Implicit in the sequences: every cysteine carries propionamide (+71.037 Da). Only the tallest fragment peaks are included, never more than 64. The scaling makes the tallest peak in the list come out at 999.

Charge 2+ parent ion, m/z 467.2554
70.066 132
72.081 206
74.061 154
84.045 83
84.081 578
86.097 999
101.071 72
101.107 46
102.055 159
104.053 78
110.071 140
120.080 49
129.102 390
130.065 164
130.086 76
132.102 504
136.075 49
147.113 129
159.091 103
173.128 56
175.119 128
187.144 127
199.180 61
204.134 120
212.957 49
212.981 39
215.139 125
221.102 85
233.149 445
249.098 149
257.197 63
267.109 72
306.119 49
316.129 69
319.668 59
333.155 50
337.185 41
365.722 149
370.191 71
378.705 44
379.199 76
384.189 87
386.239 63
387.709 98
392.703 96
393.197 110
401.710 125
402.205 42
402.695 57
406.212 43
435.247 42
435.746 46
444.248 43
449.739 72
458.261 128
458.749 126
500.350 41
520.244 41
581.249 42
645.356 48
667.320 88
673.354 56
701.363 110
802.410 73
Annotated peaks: y(1) +I (132.102) | y(2) +T (233.149) | b(2) +KK (257.197) | b(3) +E (386.239) | b(5) +WE (701.363) | b(6) +T (802.410) | b(6)++ (401.710) | y(2)-H2O (215.139) | b(6)-H2O++ (392.703) | b(6)-NH3++ (393.197) | a(1) (101.107) | p-NH3++ (458.749) | imm(T) (74.061) | imm(E-H2O) (84.045) | imm(K-NH3) (84.081) | imm(L/I) (86.097) | imm(E) (102.055) | imm(W) (159.091)
Best match: KKEWETI (prob. 90%)
Formula: C43H68N10O13 | Theoretical neutral mass: 932.4967 Da | Precursor error: -0.5 ppm | Matched intensity: 50% | Cleavages seen: 4 of 6 | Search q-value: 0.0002 | Protein: medium-chain acyl-CoA ligase (ACSM3, F1MES1) | Organism: Bos taurus | Measured neutral mass: 932.496 Da

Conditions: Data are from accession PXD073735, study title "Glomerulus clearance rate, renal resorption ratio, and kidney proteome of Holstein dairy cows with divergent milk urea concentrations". The sample analysed here came from Bos taurus. The sample: strain: German Holstein; material: kidney cortex and medulla; medium: total mixed ration, 15% crude protein. The protein sample was treated with trypsin for digestion. What were the spectra measured on? Q Exactive HF.